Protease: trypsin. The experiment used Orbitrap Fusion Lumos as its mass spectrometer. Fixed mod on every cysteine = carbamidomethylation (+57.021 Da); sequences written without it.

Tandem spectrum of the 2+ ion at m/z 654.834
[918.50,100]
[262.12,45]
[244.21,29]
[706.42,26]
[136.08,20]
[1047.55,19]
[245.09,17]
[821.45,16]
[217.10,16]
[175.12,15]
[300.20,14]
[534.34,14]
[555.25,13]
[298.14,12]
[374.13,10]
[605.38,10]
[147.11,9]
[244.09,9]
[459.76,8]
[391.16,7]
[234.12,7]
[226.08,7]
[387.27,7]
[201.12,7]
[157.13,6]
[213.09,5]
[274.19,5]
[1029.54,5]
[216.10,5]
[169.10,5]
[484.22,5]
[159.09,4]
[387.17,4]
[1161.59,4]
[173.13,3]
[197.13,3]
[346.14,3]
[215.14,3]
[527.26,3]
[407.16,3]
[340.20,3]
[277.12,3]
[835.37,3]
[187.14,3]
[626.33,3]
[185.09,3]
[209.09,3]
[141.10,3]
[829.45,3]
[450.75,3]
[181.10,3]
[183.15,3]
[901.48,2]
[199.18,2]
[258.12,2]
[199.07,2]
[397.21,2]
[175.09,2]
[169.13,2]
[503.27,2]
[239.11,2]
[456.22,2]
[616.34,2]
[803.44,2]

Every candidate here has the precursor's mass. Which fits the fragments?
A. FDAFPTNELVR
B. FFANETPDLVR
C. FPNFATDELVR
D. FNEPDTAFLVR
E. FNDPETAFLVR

Choice D (FNEPDTAFLVR). Matching the b and y ions to the spectrum gives 4 for A, 5 for B, 5 for C, 13 for D and 9 for E.

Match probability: 99%
Peak labels: y8 (918.50), b2 (262.12), y6 (706.42), y9 (1047.55), b2-NH3 (245.09), y7 (821.45), y1 (175.12), y4 (534.34), b3-NH3 (374.13), y5 (605.38), int(NE) (244.09), y8²⁺ (459.76), b3 (391.16), a2 (234.12), int(NE-H2O) (226.08), y3 (387.27), int(PD) (213.09), y2 (274.19), y9-H2O (1029.54), int(NE-CO) (216.10), y10 (1161.59), int(PD-CO) (185.09), y8-H2O²⁺ (450.75), y8-NH3 (901.48), y7-H2O (803.44)